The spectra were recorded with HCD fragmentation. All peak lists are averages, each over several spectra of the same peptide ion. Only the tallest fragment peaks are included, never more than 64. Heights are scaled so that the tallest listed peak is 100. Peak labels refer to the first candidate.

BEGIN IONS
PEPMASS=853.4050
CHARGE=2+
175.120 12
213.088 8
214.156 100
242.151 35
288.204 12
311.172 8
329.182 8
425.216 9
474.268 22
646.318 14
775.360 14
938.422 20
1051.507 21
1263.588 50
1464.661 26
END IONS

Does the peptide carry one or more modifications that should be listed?
Yes, carbamidomethylation on the N-terminus.

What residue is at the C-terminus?
Arginine [R].

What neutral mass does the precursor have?
A neutral mass of 1704.795 Da follows from (m/z − 1.00728) × 2.

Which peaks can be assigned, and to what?
175.120 → y1
213.088 → int(PD)
214.156 → a2
242.151 → b2
288.204 → y2
311.172 → b3-H2O
329.182 → b3
425.216 → b4-H2O
474.268 → y4
646.318 → y6
775.360 → y7
938.422 → y8
1051.507 → y9
1263.588 → y11
1464.661 → y13

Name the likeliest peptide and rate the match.
[Carbamidomethyl]-ALSNPDLYEGDGELR - confident